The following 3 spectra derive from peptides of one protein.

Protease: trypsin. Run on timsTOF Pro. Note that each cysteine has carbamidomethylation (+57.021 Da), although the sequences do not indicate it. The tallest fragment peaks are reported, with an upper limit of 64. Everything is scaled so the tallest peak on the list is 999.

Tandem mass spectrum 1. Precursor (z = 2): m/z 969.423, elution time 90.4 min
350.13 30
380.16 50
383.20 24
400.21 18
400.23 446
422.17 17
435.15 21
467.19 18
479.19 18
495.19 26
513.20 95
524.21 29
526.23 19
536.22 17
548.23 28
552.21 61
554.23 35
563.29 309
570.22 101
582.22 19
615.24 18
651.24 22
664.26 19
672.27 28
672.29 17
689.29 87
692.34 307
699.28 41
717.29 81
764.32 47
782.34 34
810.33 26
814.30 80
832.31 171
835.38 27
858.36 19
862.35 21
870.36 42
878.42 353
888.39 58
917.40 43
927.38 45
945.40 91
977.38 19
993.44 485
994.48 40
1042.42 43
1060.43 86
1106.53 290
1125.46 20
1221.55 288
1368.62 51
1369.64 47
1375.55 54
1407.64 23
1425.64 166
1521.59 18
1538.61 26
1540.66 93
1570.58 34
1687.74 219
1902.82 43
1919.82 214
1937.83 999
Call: YSFDGFDLDWEYPAGR
Assignment confidence: 99%
Explained peaks:
1937.83  precursor
993.44  y8
400.23  y4
878.42  y7
563.29  y5
692.34  y6
1106.53  y9
1221.55  y10
1687.74  y14
832.31  b7
1425.64  y12
570.22  b5
513.20  b4
1540.66  y13
945.40  b8
689.29  a6
1060.43  b9
717.29  b6
814.30  b7-H2O
552.21  b5-H2O
1375.55  b11
1368.62  y11
380.16  b3-H2O
927.38  b8-H2O
1042.42  b9-H2O
917.40  a8
699.28  b6-H2O
350.13  int(SFD)
1538.61  b12
495.19  b4-H2O
383.20  y4-NH3
435.15  int(DGFD)
467.19  int(FDGF)
479.19  int(WEY)

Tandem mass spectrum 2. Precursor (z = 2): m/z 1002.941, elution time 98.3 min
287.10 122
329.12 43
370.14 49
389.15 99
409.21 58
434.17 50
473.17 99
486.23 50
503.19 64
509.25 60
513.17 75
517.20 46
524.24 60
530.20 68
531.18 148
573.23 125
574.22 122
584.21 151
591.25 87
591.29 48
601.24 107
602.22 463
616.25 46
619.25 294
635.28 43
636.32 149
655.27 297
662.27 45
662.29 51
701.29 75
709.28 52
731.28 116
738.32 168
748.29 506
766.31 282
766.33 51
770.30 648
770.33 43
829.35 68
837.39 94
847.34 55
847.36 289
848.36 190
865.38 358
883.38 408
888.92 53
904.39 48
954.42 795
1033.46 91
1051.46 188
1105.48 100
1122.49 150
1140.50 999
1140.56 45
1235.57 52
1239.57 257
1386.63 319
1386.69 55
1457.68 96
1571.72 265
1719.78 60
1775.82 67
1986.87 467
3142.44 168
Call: DNGFGGAFVWALDMDDFK
Assignment confidence: 99%
Explained peaks:
1140.50  y9
954.42  y8
770.30  y6
602.22  b7-NH3
883.38  y7
865.38  b9
1386.63  y11
655.27  y5
619.25  b7
847.36  b9-H2O
766.31  b8
1571.72  y14
1239.57  y10
848.36  b9-NH3
1051.46  b10
738.32  a8
1122.49  b11
531.18  b6-NH3
287.10  b3
601.24  b7-H2O
1105.48  b11-NH3
1457.68  y12
837.39  a9
1033.46  b10-H2O
591.25  a7
530.20  b6-H2O
1775.82  y16
524.24  y4
409.21  y3
1235.57  b12
434.17  b4
486.23  int(WALD)

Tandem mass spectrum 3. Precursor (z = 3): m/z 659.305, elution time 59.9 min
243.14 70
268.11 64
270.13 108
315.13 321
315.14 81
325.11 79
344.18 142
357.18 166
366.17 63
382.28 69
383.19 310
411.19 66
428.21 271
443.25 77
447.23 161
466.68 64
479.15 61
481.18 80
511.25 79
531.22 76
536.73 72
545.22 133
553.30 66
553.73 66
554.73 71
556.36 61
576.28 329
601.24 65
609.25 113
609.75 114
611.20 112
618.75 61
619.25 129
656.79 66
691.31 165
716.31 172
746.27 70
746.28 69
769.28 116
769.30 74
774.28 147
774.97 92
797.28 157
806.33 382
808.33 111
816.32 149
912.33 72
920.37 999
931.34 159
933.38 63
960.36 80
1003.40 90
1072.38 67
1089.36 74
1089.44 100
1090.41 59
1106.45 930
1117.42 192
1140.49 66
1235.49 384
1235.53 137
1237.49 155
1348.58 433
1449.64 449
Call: ANELVTIEWNDDEHYK
Assignment confidence: 99%
Explained peaks:
920.37  y7
1106.45  y8
1449.64  y11
1348.58  y10
1235.49  y9
806.33  y6
576.28  y4
315.13  b3
428.21  b4
716.31  y11-H2O 2+
357.18  int(NEL)
691.31  y5
447.23  y3
344.18  int(TIE)
545.22  y8-NH3 2+
609.75  y9-H2O 2+ isotope
609.25  y9-H2O 2+
443.25  int(ELVT)
553.73  y8 2+
411.19  b4-NH3

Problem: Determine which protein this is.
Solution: chitinase (LOC116043514, A0A8D0AGS5, Sander lucioperca).

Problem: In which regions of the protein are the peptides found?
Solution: ANELVTIEWNDDEHYK (63-78), YSFDGFDLDWEYPAGR (130-145), DNGFGGAFVWALDMDDFK (349-366).

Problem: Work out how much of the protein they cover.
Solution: 9% coverage, from 50 of 529 residues.